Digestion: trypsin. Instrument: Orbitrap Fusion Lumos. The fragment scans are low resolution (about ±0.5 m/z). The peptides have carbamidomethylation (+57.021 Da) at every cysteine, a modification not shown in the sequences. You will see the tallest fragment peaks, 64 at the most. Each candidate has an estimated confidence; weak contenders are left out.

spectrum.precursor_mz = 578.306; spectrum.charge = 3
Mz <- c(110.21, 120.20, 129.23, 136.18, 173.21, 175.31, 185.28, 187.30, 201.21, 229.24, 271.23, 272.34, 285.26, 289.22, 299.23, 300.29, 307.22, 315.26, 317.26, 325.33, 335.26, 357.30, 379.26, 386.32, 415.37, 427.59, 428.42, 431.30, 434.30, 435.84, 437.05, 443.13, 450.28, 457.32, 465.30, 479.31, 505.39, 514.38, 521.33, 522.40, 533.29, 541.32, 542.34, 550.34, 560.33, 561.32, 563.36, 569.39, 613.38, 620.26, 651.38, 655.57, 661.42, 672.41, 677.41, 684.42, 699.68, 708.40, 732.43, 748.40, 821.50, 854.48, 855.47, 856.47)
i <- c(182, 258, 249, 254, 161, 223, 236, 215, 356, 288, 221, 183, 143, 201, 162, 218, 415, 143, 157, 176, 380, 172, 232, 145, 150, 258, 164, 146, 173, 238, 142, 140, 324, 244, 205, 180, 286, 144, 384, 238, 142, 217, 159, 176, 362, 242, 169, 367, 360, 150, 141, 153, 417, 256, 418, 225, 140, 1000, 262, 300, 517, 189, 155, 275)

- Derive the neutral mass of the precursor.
  1731.896 Da, i.e. (m/z − 1.00728) × 3.

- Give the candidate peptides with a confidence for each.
  VEQALMVTIAGVAAGM[+15.9949]R
Confidence: 0.99

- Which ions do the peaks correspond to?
  175.31 [y1] | 201.21 [a2] | 229.24 [b2] | 357.30 [b3] | 379.26 [y3] | 431.30 [y9^2] | 450.28 [y4] | 521.33 [y5] | 541.32 [b5] | 620.26 [y6] | 672.41 [b6] | 677.41 [y7] | 748.40 [y8] | 854.48 [b8-18]

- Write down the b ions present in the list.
  b2, b3, b5 and b6.

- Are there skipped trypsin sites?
  It has none.

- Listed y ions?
  y1, y3, y4, y5, y6, y7, y8 and y9.

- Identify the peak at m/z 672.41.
  m/z 672.41 is assigned as b6, that is, the first 6 residues (VEQALM), charge 1+.